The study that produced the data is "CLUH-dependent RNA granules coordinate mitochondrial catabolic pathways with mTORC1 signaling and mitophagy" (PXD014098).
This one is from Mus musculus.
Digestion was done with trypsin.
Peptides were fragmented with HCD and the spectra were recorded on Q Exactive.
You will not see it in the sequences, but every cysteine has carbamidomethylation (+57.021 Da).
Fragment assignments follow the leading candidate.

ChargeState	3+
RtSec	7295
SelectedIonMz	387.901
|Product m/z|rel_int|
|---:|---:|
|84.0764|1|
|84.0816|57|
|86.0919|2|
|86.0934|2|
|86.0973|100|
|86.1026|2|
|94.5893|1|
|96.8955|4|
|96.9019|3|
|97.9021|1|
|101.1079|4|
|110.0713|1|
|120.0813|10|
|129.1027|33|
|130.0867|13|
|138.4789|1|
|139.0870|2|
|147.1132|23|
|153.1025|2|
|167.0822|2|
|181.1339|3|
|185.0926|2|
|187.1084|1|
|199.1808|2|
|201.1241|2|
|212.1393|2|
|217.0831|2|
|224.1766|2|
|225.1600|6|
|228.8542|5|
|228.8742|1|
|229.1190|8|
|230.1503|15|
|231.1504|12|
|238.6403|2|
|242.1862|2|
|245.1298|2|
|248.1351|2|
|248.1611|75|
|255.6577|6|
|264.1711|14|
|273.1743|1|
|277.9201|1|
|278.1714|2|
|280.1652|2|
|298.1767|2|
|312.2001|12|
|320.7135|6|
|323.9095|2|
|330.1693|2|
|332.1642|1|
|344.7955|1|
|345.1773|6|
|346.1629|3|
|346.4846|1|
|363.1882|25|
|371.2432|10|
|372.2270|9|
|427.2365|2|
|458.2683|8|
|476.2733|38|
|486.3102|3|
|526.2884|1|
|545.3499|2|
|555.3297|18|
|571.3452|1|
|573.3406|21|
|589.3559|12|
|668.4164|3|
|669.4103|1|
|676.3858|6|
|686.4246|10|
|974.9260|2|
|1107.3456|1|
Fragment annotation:
147.11 → y1
248.16 → y2
363.19 → y3
476.27 → y4
238.64 → y4^2
589.36 → y5
676.39 → y6
242.19 → b2
486.31 → b4
573.34 → b5
686.42 → b6
129.10 → y1-H2O
130.09 → y1-NH3
230.15 → y2-H2O
345.18 → y3-H2O
346.16 → y3-NH3
571.35 → y5-H2O
224.18 → b2-H2O
225.16 → b2-NH3
371.24 → b3-H2O
372.23 → b3-NH3
555.33 → b5-H2O
278.17 → b5-H2O^2
668.42 → b6-H2O
101.11 → a1
545.35 → a5
167.08 → internal PS-H2O
185.09 → internal PS
201.12 → internal SL
217.08 → internal DT
229.12 → internal LD
245.13 → internal FP
280.17 → internal PSL-H2O
298.18 → internal PSL
330.17 → internal LDT
332.16 → internal FPS
526.29 → internal PSLLD
84.08 → imm(K-NH3)
86.10 → imm(L/I)
120.08 → imm(F)
Candidates, best first: {"KLFPSLLDTK": "99%"}
PTMs: none
Molecular formula: C55H92N12O15
Calculated monoisotopic mass: 1160.6805 Da
Cleavages seen: 7 of 9
Protein match: Glycine N-acyltransferase (Glyat, Q91XE0)
Neutral mass: 1160.681 Da